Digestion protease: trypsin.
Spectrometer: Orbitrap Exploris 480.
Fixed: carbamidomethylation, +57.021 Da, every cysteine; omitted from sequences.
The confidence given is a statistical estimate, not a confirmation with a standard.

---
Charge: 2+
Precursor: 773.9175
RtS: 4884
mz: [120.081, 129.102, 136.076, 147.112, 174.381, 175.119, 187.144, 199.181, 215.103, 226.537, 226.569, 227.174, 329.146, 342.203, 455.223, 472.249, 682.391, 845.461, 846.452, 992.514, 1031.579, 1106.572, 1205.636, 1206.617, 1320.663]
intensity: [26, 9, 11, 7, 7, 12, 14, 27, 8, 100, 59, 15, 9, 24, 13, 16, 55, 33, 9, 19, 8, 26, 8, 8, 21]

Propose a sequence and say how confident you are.
IIDVNFYPIPEAR
Probability correct: 0.99
Close rivals: none close

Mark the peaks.
m/z 175.119: y1
m/z 472.249: y4
m/z 682.391: y6
m/z 845.461: y7
m/z 992.514: y8
m/z 1106.572: y9
m/z 1205.636: y10
m/z 1320.663: y11
m/z 227.174: b2
m/z 342.203: b3
m/z 455.223: y4-17
m/z 199.181: a2
m/z 215.103: int(DV)
m/z 329.146: int(DVN)
m/z 120.081: immonium F
m/z 136.076: immonium Y

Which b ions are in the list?
b2 and b3.